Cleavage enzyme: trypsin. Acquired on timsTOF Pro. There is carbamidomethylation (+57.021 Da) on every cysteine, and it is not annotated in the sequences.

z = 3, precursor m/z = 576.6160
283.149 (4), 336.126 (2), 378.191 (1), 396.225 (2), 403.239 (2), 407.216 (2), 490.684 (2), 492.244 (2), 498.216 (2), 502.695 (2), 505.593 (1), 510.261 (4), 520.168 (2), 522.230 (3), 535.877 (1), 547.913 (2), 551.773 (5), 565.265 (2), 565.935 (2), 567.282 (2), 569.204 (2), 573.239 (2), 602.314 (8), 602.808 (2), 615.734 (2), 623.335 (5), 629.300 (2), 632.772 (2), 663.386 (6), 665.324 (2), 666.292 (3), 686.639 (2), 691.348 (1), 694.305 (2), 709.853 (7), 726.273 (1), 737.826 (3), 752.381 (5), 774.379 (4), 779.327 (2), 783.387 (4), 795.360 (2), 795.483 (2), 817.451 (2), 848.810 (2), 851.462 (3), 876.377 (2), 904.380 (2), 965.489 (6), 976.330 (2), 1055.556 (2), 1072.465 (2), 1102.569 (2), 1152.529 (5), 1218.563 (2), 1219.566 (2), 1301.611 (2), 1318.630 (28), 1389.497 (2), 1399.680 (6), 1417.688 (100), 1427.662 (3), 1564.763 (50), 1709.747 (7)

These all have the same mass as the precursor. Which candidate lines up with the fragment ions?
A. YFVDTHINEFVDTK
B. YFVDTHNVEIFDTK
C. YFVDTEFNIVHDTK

YFVDTHNVEIFDTK, listed as B. The matched b and y ions number 7 for A, 12 for B and 6 for C.

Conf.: 99%
Marked peaks: 1417.69 -> y12 | 1564.76 -> y13 | 1318.63 -> y11 | 602.31 -> y10^2 | 1399.68 -> y12-H2O | 965.49 -> y8 | 623.34 -> y5 | 551.77 -> y9^2 | 752.38 -> y6 | 283.15 -> a2 | 510.26 -> y4 | 774.38 -> y13-NH3^2 | 851.46 -> y7 | 1301.61 -> y11-NH3 | 1219.57 -> b10 M+1 | 1102.57 -> y9 | 1218.56 -> b10 | 492.24 -> y4-H2O